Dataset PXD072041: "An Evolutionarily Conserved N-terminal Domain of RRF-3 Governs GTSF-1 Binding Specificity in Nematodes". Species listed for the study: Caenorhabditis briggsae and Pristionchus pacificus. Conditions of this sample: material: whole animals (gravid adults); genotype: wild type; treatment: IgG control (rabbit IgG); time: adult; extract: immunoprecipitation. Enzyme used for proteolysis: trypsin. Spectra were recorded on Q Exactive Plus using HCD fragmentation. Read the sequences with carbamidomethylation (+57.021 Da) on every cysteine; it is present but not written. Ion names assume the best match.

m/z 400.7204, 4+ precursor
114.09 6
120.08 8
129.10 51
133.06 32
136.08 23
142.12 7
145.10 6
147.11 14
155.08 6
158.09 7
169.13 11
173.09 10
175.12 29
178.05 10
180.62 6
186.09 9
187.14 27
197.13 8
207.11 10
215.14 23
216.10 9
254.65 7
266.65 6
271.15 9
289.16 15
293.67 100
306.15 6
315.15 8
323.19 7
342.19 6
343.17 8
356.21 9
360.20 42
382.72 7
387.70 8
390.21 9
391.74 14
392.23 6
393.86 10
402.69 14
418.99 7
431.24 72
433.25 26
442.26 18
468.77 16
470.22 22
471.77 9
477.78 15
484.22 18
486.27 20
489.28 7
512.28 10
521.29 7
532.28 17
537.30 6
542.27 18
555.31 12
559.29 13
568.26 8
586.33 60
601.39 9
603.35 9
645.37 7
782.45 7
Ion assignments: y1 at 175.12; y2 at 289.16; y3 at 360.20; y4 at 431.24; y5 at 559.29; b6²⁺ at 356.21; b7 at 782.45; b8²⁺ at 442.26; b9²⁺ at 477.78; b10²⁺ at 521.29; y1-NH3 at 158.09; y3-H2O at 342.19; y3-NH3 at 343.17; y5-NH3 at 542.27; y6-NH3²⁺ at 315.15; b7-H2O²⁺ at 382.72; b8-H2O²⁺ at 433.25; b9-H2O²⁺ at 468.77; b10-H2O²⁺ at 512.28
Best candidate: KRPEVTATASQAANR
Match confidence: 0.99
Chemical formula: C65H114N24O23
Calculated mass: 1598.8489 Da
Precursor mass error: +2.3 ppm
Explained intensity: 32%
Bonds covered: 9 of 14
Source protein: ABC transporter domain-containing protein (WBGene00118063, A0A8R1YJP9)
Residues: 153-167
Order not shown by the fragments: K1-T6